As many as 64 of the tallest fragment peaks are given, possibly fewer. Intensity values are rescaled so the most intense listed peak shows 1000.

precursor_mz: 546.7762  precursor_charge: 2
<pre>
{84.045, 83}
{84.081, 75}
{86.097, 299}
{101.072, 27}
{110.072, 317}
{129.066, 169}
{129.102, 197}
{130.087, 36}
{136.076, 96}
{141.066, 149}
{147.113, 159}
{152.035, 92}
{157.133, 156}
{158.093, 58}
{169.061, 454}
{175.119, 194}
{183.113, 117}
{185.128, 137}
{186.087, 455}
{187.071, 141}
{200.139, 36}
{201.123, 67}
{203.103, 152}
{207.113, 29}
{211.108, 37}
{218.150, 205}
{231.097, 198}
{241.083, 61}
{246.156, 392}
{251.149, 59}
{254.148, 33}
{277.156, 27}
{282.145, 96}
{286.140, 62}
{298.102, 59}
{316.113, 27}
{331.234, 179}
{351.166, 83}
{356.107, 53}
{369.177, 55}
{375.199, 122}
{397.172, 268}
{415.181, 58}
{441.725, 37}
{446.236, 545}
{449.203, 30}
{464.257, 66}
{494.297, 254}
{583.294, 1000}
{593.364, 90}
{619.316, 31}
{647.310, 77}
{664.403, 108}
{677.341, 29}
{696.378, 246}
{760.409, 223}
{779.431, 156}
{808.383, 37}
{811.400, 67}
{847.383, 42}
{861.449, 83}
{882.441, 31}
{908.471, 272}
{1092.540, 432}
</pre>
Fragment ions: 175.119 [y1+], 246.156 [y2+], 375.199 [y3+], 446.236 [y4+], 583.294 [y5+], 696.378 [y6+], 811.400 [y7+], 882.441 [y8+], 441.725 [y8++], 211.108 [b2+], 282.145 [b3+], 397.172 [b4+], 647.310 [b6+], 158.093 [y1-NH3+], 351.166 [b7-NH3++], 84.045 [a1+], 183.113 [a2+], 254.148 [a3+], 369.177 [a4+], 619.316 [a6+], 1092.540 [precursor+], 187.071 [internal AD], 251.149 [internal IH], 286.140 [internal VAD], 86.097 [immonium L/I], 101.072 [immonium Q], 110.072 [immonium H]
Match: [Gln->pyro-Glu]-QVADIHAEAR (99%)
Modified residues: cyclisation to pyroglutamate on the N-terminus
Molecular formula: C46H73N15O16
Theoretical neutral mass: 1091.5360 Da
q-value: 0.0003
Species: Verticillium dahliae
Observed mass: 1091.538 Da

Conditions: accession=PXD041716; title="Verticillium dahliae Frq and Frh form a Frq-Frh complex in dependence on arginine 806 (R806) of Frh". The sample originates from Verticillium dahliae JR2. Sample details: strain: JR2; material: mycelium; medium: simulated xylem medium; time: 2 days; extract: GFP pull-down eluate. The digesting enzyme was trypsin. Which instrument? Q Exactive HF. The peak lists were processed by MaxQuant, which moves fragments of known charge to their 1+ m/z.